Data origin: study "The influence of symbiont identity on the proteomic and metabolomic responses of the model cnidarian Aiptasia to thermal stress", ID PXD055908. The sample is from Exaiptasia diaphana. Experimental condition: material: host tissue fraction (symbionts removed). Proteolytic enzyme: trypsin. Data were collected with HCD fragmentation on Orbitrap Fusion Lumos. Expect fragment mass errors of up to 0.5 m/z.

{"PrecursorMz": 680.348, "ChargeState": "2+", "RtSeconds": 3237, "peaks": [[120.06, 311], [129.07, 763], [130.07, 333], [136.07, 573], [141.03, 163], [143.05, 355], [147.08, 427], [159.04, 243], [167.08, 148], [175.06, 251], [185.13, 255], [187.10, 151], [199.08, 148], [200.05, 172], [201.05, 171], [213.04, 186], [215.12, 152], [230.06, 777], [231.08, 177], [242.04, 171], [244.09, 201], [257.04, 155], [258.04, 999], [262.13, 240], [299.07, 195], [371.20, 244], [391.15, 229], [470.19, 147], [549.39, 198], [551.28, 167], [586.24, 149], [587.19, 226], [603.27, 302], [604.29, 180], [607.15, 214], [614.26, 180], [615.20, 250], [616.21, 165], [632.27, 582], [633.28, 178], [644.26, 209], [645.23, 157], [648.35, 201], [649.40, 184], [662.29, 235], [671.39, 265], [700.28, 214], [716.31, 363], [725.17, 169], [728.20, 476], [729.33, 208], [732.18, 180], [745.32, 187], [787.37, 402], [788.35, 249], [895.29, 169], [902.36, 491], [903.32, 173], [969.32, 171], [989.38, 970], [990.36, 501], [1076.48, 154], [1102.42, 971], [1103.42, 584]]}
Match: (+57.02)-AELSDALNQVSR
Probability: 0.75
Also possible: AE(+57.02)LSDALNQVSR (0.10)
Same sequence; the site is what is uncertain.
Neutral mass: 1358.681 Da
Fragment matches (first sequence): 258.04 [b_2] | 1102.42 [y_10] | 989.38 [y_9] | 230.06 [a_2] | 129.07 [b_1] | 1103.42 [y_10 isotope] | 990.36 [y_9 isotope] | 902.36 [y_8] | 787.37 [y_7] | 716.31 [y_6] | 603.27 [y_5] | 671.39 [p-H2O 2+] | 175.06 [y_1] | 788.35 [y_7 isotope] | 371.20 [b_3] | 262.13 [y_2] | 644.26 [b_6] | 244.09 [y_2-H2O] | 903.32 [y_8 isotope] | 586.24 [y_5-NH3]